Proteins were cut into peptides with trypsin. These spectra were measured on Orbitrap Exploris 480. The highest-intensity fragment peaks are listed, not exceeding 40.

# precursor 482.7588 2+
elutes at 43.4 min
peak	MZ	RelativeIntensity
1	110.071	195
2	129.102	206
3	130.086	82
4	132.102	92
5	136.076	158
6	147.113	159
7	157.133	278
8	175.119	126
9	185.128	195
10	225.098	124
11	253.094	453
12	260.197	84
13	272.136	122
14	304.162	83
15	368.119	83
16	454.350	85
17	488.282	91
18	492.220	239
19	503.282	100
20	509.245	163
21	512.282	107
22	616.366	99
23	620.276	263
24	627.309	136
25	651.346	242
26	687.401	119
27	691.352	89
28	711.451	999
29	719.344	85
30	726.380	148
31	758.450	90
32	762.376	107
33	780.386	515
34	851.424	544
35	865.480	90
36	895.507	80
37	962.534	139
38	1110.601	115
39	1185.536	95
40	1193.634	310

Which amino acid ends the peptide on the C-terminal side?
That is lysine (K).

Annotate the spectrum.
129.102 -> y1-H2O | 130.086 -> y1-NH3 | 136.076 -> imm Y | 147.113 -> y1 | 157.133 -> a2 | 185.128 -> b2 | 260.197 -> y2 | 488.282 -> y4 | 651.346 -> y5 | 762.376 -> y6-H2O | 780.386 -> y6 | 851.424 -> y7

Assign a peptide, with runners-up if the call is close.
LAEYNNLK (99%)

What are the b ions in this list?
b2.